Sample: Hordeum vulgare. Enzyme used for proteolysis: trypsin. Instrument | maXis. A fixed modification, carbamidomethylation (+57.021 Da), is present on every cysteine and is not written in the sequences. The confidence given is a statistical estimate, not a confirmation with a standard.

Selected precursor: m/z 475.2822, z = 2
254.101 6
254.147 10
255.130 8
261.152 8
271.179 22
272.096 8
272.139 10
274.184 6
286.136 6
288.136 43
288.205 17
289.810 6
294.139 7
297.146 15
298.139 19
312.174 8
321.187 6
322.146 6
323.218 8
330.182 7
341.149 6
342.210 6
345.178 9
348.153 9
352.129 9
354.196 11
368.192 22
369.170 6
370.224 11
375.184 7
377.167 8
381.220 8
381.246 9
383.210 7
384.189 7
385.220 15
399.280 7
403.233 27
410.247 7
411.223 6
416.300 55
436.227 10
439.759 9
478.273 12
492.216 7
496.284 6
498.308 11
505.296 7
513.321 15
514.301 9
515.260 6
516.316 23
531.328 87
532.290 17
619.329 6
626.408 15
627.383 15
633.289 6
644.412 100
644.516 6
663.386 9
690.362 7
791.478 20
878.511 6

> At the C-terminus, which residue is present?
Lysine, i.e. K.

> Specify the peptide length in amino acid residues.
It has 8 residues.

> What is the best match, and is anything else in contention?
ASFLDRIK (confidence 0.99)

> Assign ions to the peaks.
288.136 (b3-H2O); 385.220 (int LDR); 416.300 (y3); 439.759 (y7^2); 498.308 (int LDRI); 513.321 (y4-H2O); 514.301 (y4-NH3); 531.328 (y4); 532.290 (int FLDR); 626.408 (y5-H2O); 627.383 (y5-NH3); 644.412 (y5); 690.362 (b6); 791.478 (y6); 878.511 (y7)

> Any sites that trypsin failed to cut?
The count is 1, after R6.